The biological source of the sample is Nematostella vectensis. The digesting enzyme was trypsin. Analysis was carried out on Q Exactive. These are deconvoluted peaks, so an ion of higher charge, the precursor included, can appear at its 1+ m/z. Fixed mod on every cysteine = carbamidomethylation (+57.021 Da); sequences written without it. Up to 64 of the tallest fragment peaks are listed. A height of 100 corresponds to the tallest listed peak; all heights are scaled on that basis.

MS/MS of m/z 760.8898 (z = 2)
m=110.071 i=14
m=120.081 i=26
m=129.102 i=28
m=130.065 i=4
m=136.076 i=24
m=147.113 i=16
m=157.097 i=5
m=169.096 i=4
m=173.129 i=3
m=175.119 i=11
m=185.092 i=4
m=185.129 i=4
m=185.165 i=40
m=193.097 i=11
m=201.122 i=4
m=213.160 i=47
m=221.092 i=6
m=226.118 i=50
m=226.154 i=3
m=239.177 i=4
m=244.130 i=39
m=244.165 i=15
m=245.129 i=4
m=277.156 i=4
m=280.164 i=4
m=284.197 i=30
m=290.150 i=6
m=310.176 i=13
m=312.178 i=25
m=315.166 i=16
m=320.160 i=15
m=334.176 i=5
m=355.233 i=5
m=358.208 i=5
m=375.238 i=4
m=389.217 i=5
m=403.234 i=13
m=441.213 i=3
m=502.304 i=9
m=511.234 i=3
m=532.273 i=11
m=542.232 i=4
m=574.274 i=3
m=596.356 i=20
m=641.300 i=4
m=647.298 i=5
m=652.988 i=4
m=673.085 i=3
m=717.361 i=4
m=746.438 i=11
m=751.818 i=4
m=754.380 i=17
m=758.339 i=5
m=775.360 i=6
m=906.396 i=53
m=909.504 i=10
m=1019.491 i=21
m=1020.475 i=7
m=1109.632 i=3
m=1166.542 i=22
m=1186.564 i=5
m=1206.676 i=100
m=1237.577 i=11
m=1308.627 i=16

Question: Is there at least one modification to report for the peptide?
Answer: No modification to report.

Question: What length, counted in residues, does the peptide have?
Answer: 14 residues long.

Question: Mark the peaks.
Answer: y1 at 147.113, y2 at 244.165, y3 at 358.208, y5 at 532.273, y6 at 647.298, y7 at 775.360, y8 at 906.396, y9 at 1019.491, y10 at 1166.542, y11 at 1237.577, y12 at 1308.627, b2 at 213.160, b3 at 284.197, b4 at 355.233, b5 at 502.304, y1-18 at 129.102, y2-18 at 226.154, y7-17 at 758.339, a2 at 185.165, LA internal at 185.129, AAF internal at 290.150, LAAF internal at 403.234, Imm-F at 120.081

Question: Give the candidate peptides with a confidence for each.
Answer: VLAAFIMQDSSNPK
Confidence: 0.99

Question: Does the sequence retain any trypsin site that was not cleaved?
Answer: The peptide contains none.

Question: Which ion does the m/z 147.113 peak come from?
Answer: m/z 147.113: y1, the last residue (K), charge 1+.